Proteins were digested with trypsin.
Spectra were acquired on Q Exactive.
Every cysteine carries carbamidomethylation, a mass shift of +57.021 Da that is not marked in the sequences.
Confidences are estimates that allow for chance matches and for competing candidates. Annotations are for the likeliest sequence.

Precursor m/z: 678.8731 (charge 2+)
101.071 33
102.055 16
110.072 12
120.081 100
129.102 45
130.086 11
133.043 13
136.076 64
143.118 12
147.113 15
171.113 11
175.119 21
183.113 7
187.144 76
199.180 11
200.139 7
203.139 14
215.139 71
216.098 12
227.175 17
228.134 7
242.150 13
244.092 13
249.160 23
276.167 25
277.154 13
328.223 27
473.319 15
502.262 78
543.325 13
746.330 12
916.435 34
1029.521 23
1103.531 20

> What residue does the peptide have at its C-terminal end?
Residue: arginine (R).

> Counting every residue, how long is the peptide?
The peptide has 12 residues.

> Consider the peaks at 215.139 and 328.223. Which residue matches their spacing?
The observed gap, 113.084, agrees with the residue mass of leucine or isoleucine (L/I), 113.084.

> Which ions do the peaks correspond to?
y1 +R: 175.12
y2 +T: 276.17
y4 +PE: 502.26
y6 +ED: 746.33
y8 +AV: 916.44
y9 +L: 1029.52
b2 +TL: 215.14
b3 +L: 328.22
a2: 187.14
internal AV-CO: 143.12
internal AV: 171.11
internal LL-CO: 199.18
internal LL: 227.18
E immonium: 102.06

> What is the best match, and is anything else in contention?
#1 TLLLAVEDPETR, probability 99%

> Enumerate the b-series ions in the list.
b2 and b3.

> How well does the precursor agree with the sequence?
Against the calculated m/z of 678.8721, the error is +1.5 ppm.

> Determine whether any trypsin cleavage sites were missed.
Zero missed sites.

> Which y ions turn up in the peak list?
y1, y2, y4, y6, y8 and y9.